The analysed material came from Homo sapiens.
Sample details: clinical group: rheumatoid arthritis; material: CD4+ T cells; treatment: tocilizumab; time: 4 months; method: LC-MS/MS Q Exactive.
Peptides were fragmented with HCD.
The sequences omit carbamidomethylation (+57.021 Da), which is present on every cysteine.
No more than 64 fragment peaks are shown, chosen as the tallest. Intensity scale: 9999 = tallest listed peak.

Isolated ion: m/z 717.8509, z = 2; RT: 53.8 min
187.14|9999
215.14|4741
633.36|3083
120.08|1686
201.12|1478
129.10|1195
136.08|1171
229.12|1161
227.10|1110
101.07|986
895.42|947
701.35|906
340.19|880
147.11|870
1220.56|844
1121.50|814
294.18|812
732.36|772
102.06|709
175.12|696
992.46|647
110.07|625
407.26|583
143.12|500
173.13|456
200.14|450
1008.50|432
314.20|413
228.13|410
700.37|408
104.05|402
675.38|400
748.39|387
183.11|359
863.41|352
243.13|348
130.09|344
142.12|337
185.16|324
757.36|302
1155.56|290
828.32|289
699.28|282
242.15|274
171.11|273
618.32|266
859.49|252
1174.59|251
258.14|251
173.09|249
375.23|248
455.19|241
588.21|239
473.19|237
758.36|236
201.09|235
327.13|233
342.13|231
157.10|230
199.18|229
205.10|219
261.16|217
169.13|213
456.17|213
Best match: TIVEEDDPELFK
Conf.: confident, 99%
Formula: C64H99N13O24
Monoisotopic mass: 1433.6926 Da
Precursor mass error: -3.7 ppm
Cleavages seen: 9 of 11
Taxon: Homo sapiens
Fragment assignments:
m/z 187.14: a2+
m/z 215.14: b2+
m/z 633.36: y5+
m/z 120.08: imm F
m/z 201.12: VE-CO internal
m/z 129.10: y1-H2O+
m/z 229.12: VE internal
m/z 227.10: PE internal
m/z 340.19: PEL internal
m/z 147.11: y1+
m/z 1220.56: y10+
m/z 1121.50: y9+
m/z 294.18: y2+
m/z 102.06: imm E
m/z 992.46: y8+
m/z 407.26: y3+
m/z 314.20: b3+
m/z 748.39: y6+
m/z 863.41: y7+
m/z 243.13: EL internal
m/z 130.09: y1-NH3+
m/z 342.13: DPE internal
m/z 261.16: LF internal